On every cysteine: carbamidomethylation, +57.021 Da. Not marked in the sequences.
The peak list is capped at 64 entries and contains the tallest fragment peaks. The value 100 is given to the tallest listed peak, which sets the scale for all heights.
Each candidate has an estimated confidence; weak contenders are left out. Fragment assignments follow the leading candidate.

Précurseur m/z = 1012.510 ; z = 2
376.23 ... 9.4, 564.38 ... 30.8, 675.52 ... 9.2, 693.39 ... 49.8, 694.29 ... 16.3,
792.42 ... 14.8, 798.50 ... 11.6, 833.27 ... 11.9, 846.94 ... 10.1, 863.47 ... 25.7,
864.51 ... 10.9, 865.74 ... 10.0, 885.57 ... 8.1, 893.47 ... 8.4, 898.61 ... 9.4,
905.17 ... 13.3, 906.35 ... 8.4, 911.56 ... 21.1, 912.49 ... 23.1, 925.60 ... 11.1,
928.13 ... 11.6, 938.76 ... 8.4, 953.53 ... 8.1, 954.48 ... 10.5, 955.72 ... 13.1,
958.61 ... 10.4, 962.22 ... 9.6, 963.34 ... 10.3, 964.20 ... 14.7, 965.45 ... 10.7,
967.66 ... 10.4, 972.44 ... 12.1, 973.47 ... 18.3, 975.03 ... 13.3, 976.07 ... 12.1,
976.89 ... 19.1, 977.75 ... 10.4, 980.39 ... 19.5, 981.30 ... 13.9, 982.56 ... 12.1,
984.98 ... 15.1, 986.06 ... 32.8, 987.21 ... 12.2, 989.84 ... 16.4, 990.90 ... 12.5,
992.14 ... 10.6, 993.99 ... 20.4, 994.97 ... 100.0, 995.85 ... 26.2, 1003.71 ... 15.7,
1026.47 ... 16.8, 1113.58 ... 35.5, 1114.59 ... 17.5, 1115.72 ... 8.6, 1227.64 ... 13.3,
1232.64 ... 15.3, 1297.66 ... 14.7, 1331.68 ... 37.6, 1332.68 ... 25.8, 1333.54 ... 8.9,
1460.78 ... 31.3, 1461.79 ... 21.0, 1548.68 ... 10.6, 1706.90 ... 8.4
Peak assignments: y4 = 376.23; y6 = 564.38; y7 = 693.39; y8 = 792.42; y9 = 863.47; y10 = 1026.47; y11 = 1113.58; y13 = 1297.66; b7 = 798.50; b8 = 911.56; b11 = 1232.64; b12 = 1331.68; b13 = 1460.78; b8-H2O = 893.47; precursor-H2O++ = 1003.71; y7 isotope = 694.29; y9 isotope = 864.51; y11 isotope = 1114.59; b12 isotope = 1332.68; b13 isotope = 1461.79
Call: ELLELEALSM[+31.9898]AVESTGTAK
Match probability: 0.90
Modified residues: dioxidation on M10 | Formula: C85H146N20O34S | Monoisotopic mass: 2023.0031 Da | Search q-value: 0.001 | Organism: Homo sapiens | Observed mass: 2023.005 Da

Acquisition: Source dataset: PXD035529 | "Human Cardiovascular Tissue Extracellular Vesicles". Sample conditions: organism: Homo sapiens; material: aortic valve tissue extracellular vesicles. The peptides come from proteins digested with trypsin. Tandem mass spectra were obtained on Orbitrap Fusion Lumos by means of CID fragmentation. Low-resolution MS/MS; allow 0.5 m/z on fragment masses.